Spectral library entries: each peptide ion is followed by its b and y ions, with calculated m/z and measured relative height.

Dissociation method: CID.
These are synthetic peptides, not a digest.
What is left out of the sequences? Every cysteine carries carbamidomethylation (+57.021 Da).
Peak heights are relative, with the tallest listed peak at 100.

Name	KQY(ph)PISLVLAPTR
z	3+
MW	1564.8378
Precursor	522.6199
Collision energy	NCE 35
mz|Int.|assignment
279.174|2|y5^2+
328.708|7|y6^2+
373.219|35|y3
385.250|2|y7^2+
428.766|3|y8^2+
444.257|39|y4
455.725|13|b7^2+
485.308|1|y9^2+
500.190|4|b3
505.260|100|b8^2+
557.341|45|y5
561.802|39|b9^2+
597.243|62|b4
645.846|2|b11^2+
656.409|6|y6
710.327|3|b5
719.379|1|y12^2+
769.493|2|y7
797.359|3|b6
910.443|7|b7
1009.512|4|b8
//

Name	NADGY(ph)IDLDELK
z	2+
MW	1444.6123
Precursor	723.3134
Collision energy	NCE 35
mz|Int.|assignment
260.197|2|y2
358.136|1|b4
389.239|3|y3
504.266|5|y4
544.749|2|y8^2+
573.260|2|y9^2+
601.165|7|b5
617.350|3|y5
630.773|10|y10^2+
666.292|7|y11^2+
714.249|100|b6
732.377|7|y6
829.276|2|b7
845.461|13|y7
942.360|2|b8
1057.387|10|b9
1088.491|3|y8
1145.513|10|y9
1186.430|3|b10
1260.540|12|y10
1299.514|6|b11
//

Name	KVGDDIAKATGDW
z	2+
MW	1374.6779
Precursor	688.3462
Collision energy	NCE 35
mz|Int.|assignment
205.097|9|y1
228.171|3|b2
285.192|6|b3
320.124|9|y2
339.166|2|y6^2+
374.685|1|y7^2+
377.146|5|y3
400.219|18|b4
414.235|2|b8^2+
431.227|3|y8^2+
449.753|3|b9^2+
478.193|13|y4
488.740|3|y9^2+
500.277|10|b10^2+
515.246|25|b5
528.788|5|b11^2+
546.254|2|y10^2+
549.230|14|y5
574.765|5|y11^2+
586.301|100|b12^2+
624.299|6|y12^2+
628.330|21|b6
677.325|45|y6
699.367|19|b7
748.362|24|y7
827.462|42|b8
861.446|34|y8
898.499|19|b9
976.473|31|y9
999.547|15|b10
1056.568|5|b11
1091.500|4|y10
1148.522|38|y11
1171.595|9|b12
1247.590|25|y12
//

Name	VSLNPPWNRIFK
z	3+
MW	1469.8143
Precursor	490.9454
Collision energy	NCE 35
mz|Int.|assignment
187.108|7|b2
282.187|5|y4^2+
414.235|6|b4
480.774|2|y7^2+
529.301|39|y8^2+
586.322|38|y9^2+
642.864|100|y10^2+
677.409|5|y5
686.380|68|y11^2+
//

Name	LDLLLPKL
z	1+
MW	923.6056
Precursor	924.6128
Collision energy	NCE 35
mz|Int.|assignment
260.197|1|y2
342.202|31|b3
357.250|100|y3
455.286|40|b4
470.334|19|y4
568.370|32|b5
583.418|8|y5
665.423|4|b6
696.502|73|y6
793.518|11|b7
811.529|10|y7
//

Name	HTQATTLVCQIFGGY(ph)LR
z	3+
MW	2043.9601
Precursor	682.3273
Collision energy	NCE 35
mz|Int.|assignment
239.114|1|b2
270.132|2|b5^2+
288.203|6|y2
294.631|2|y4^2+
320.656|2|b6^2+
323.141|1|y5^2+
367.172|3|b3
396.676|8|y6^2+
426.732|12|b8^2+
438.210|4|b4
453.218|7|y7^2+
506.748|12|b9^2+
517.247|11|y8^2+
531.233|7|y3
539.257|6|b5
570.777|23|b10^2+
588.254|22|y4
597.262|27|y9^2+
627.319|100|b11^2+
640.305|16|b6
645.276|77|y5
646.797|23|y10^2+
700.853|26|b12^2+
703.339|7|y11^2+
729.364|17|b13^2+
753.389|7|b7
757.875|11|b14^2+
792.344|82|y6
804.386|4|y13^2+
839.905|3|y14^2+
852.457|19|b8
879.389|17|b15^2+
903.934|3|y15^2+
905.428|12|y7
935.932|11|b16^2+
954.458|2|y16^2+
1012.488|4|b9
1033.487|3|y8
1140.547|8|b10
1193.517|4|y9
1253.631|2|b11
//

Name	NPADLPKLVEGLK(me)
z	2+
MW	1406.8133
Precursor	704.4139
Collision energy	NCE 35
mz|Int.|assignment
212.103|4|b2
283.140|3|b3
331.234|13|y3
368.703|2|b7^2+
398.167|25|b4
400.766|2|y7^2+
425.245|7|b8^2+
449.292|5|y8^2+
460.277|6|y4
505.834|7|y9^2+
511.251|21|b5
539.301|33|b10^2+
559.345|7|y5
563.348|7|y10^2+
567.811|3|b11^2+
598.866|19|y11^2+
608.304|2|b6
624.353|2|b12^2+
647.392|39|y12^2+
672.429|17|y6
736.399|6|b7
800.524|4|y7
849.483|2|b8
897.577|100|y8
948.551|4|b9
1010.661|28|y9
1077.594|12|b10
1125.688|36|y10
1196.725|7|y11
1247.699|4|b12
//

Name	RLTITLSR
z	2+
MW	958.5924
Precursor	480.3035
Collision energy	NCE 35
mz|Int.|assignment
175.119|54|y1
242.666|6|b4^2+
262.151|6|y2
270.192|6|b2
293.190|1|b5^2+
295.187|2|y5^2+
349.732|1|b6^2+
371.240|6|b3
375.235|11|y3
393.248|8|b7^2+
402.253|2|y7^2+
476.283|7|y4
484.324|5|b4
585.372|39|b5
589.367|19|y5
690.414|70|y6
698.456|91|b6
785.488|90|b7
803.499|100|y7
//

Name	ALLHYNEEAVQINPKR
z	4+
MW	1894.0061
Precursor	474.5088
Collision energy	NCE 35
mz|Int.|assignment
185.128|6|b2
285.512|2|y7^3+
309.191|3|y8^3+
314.200|3|y5^2+
378.230|11|y6^2+
395.219|1|y10^3+
421.214|10|b7^2+
427.764|22|y7^2+
435.271|1|b4
463.283|44|y8^2+
485.735|8|b8^2+
487.588|2|y12^3+
521.254|7|b9^2+
527.804|22|y9^2+
533.274|3|y13^3+
570.788|100|b10^2+
592.325|3|y10^2+
598.335|2|b5
608.664|5|y15^3+
627.394|1|y5
712.378|2|b6
730.878|1|y12^2+
841.420|2|b7
//

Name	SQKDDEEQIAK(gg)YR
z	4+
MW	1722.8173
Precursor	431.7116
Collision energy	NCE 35
mz|Int.|assignment
169.595|1|y2^2+
175.119|8|y1
216.098|17|b2
230.114|2|b4^2+
255.485|2|y5^3+
287.627|10|b5^2+
290.664|18|y3^2+
298.171|11|y6^3+
326.182|52|y4^2+
338.182|71|y2
341.186|3|y7^3+
344.193|8|b3
352.148|13|b6^2+
382.724|38|y5^2+
384.200|5|y8^3+
416.670|33|b7^2+
422.542|6|y9^3+
446.754|6|y6^2+
459.220|4|b4
460.885|2|y10^3+
462.888|27|b11^3+
480.699|79|b8^2+
503.583|67|y11^3+
511.275|23|y7^2+
517.242|62|b12^3+
537.241|56|b9^2+
546.269|11|y12^3+
572.759|8|b10^2+
574.247|7|b5
575.796|10|y8^2+
580.320|100|y3
633.310|2|y9^2+
651.357|44|y4
690.823|2|y10^2+
693.828|1|b11^2+
703.289|7|b6
764.441|5|y5
832.332|5|b7
960.391|10|b8
//

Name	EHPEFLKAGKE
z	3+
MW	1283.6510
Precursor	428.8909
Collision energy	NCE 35
mz|Int.|assignment
148.060|2|y1
202.611|1|y4^2+
267.109|8|b2
333.177|3|y3
364.162|1|b3
377.182|2|b6^2+
396.734|8|y7^2+
404.214|6|y4
461.256|2|y8^2+
476.748|2|b8^2+
493.204|1|b4
505.259|1|b9^2+
509.782|100|y9^2+
532.309|4|y5
569.306|7|b10^2+
578.311|2|y10^2+
645.393|1|y6
792.461|3|y7
//